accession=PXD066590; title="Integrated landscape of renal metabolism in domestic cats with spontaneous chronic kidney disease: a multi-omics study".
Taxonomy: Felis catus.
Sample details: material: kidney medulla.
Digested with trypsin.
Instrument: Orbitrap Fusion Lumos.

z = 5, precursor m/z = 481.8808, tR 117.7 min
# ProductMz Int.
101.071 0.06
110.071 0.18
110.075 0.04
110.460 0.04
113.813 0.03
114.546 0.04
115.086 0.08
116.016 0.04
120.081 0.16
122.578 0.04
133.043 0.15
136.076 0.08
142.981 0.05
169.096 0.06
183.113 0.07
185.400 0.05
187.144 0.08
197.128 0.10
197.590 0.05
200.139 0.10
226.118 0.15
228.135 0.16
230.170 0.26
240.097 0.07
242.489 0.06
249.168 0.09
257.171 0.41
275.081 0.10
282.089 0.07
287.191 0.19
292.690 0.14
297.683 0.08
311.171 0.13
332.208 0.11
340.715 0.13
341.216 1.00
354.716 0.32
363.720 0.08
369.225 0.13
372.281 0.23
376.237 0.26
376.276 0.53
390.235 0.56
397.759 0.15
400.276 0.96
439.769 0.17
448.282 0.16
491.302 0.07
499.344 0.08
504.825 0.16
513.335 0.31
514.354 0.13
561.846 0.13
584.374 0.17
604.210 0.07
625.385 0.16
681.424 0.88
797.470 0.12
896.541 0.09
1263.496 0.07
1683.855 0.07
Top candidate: (+229.16)-GLPQTAVC(+57.02)NLNITLPAHK(+229.16) [firm, 99%]
Modifications: a TMT 6/10/11-plex tag on the N-terminus, carbamidomethylation on C8 and a TMT 6/10/11-plex tag on K18; Calculated mass: 2404.3666 Da; Mass error: +0.4 ppm; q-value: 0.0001; Protein match: Ankyrin 3 (ANK3, A0ABI7YPN3); Position in protein: 1433-1450; Species: Felis catus; Order not shown by the fragments: P3-Q4, T5-A6, C8-L10
Labelled peaks:
101.07 → Q immonium
110.07 → H immonium
133.04 → C(cam) immonium
169.10 → int PA
200.14 → int NL-CO
226.12 → int PQ
228.14 → int NL
230.17 → tag ion
257.17 → y2²⁺
275.08 → int C(+57.02)N
287.19 → b1
292.69 → y3²⁺
341.22 → y4²⁺
372.28 → a2
376.28 → y1
397.76 → y5²⁺
400.28 → b2
439.77 → y6-NH3²⁺
448.28 → y6²⁺
504.83 → y7²⁺
513.34 → y2
561.85 → y8²⁺
584.37 → y3
625.39 → b4
681.42 → y4
797.47 → b6
896.54 → b7